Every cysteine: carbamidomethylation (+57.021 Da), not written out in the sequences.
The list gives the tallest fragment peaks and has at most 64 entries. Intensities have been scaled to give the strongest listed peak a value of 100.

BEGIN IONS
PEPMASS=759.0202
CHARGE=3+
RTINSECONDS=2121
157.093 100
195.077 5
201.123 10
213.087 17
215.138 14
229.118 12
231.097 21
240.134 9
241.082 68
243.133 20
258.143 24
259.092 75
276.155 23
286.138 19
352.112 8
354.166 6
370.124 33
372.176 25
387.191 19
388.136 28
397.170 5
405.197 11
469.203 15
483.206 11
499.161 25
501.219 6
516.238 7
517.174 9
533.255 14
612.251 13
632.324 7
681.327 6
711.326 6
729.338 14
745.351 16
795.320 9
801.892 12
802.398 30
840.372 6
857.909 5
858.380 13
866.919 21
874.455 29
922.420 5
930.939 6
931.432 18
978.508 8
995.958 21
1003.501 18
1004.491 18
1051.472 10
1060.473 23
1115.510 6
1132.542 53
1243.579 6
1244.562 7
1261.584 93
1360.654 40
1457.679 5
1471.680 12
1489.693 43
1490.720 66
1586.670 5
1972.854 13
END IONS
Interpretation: GVEEEEIEVEEEKNVQEEK, near certain
Modifications: none; Molecular formula: C94H151N23O42; Calculated monoisotopic mass: 2274.0387 Da; Intensity explained: 45%; Bonds covered: 13 of 18; Source protein: Uncharacterized protein (SMACR_09438, A0A8S8ZI50); Location: 669-687; Species: Sordaria macrospora; Precursor neutral mass: 2274.039 Da
Ions assigned: 1261.584 is y10+, 1132.542 is y9+, 1489.693 is y12+, 1360.654 is y11+, 370.124 is internal-EEE-H2O, 874.455 is y7+, 388.136 is internal-EEE, 372.176 is internal-EEI, 258.143 is a3+, 276.155 is y2+, 286.138 is b3+, 1003.501 is y8+, 745.351 is y12++, 533.255 is y4+, 729.338 is y6-NH3+, 801.892 is y13++, 1471.680 is y12-H2O+, 405.197 is y3+, 1051.472 is y17-NH3++, 517.174 is internal-EEEE, 1244.562 is y10-NH3+, 632.324 is y5+, 501.219 is internal-EEEI, 1243.579 is y10-H2O+, 930.939 is y15++, 1115.510 is y9-NH3+, 354.166 is internal-EEI-H2O, 922.420 is y15-NH3++, 397.170 is b4-H2O+, 857.909 is y14-NH3++

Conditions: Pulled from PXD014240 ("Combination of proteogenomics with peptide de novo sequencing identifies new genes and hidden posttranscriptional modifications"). Source species: Sordaria macrospora. Conditions of this sample: strain: R19027 (wild type); genotype: wild type; genome: PRJNA391581; material: mycelium; time: 7 days; medium: BMM liquid medium; method: trypsin digestion, pH 8. Digested with trypsin.